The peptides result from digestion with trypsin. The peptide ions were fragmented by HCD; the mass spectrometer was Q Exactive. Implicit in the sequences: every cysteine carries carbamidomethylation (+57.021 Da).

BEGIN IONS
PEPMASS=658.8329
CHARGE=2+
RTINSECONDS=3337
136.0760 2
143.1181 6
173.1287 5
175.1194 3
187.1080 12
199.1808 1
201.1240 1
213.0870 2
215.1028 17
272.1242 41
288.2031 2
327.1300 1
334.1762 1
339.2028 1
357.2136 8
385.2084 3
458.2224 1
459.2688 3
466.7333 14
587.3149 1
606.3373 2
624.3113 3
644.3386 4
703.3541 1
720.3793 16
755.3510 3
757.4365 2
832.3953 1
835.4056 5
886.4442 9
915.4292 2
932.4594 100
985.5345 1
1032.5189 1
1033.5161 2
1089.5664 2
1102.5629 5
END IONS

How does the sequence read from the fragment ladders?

The precursor at m/z 658.8329, charge 2+, has a neutral mass of 1315.651 Da.

y series, C-terminal end first, starting from the mass of water plus a proton (19.018):
y1 175.1194: +156.1016 = R
y(n) 459.2688: +284.1494 = a gap (could be Q + R, in either order)
y(n) 606.3373: +147.0685 = F
y(n) 720.3793: +114.0420 = N
y(n) 835.4056: +115.0263 = D
y(n) 932.4594: +97.0538 = P
y(n) 1102.5629: +170.1035 = a gap (could be A + V, or G + L/I, in either order)
From the end of the y ladder to the whole peptide (MH+): 214.10 = a gap (could be D + V, in either order)

b ions read from the N-terminal end; the starting point is a proton (1.007):
b2 215.1028: +214.0955 = a gap (could be D + V, in either order)
b3 272.1242: +57.0214 = G
b4 385.2084: +113.0842 = L/I
b(n) 915.4292: +530.2208 = an unassigned stretch
Delta mass, final b ion to full peptide (MH+ minus water): 383.22 = an unassigned stretch

Given the precursor mass, the b ion at 915.4292 and the y ion at 459.2688 break bonds that are 57.03 apart: G
Given the precursor mass, the b ion at 915.4292 and the y ion at 175.1194 break bonds that are 227.12 apart: a gap (could be L/I + N, or Q + V, in either order)

Partial sequence: <gap 214.0955>GLPDNFG<gap 227.12>R. Each L may be isoleucine.

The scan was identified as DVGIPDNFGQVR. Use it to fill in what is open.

214.0955 Da is DV, whose residues add up to 214.095.
227.12 Da is QV, whose residues add up to 227.127.
The peptide's calculated mass is 1315.652 Da.

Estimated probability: 99%
Assignments:
932.4594 → y8
272.1242 → b3
215.1028 → b2
720.3793 → y6
466.7333 → y8++
187.1080 → a2
357.2136 → a4
1102.5629 → y10
835.4056 → y7
385.2084 → b4
459.2688 → y4
175.1194 → y1
915.4292 → b9
606.3373 → y5
213.0870 → internal PD
458.2224 → y8-NH3++
327.1300 → internal PDN
703.3541 → y6-NH3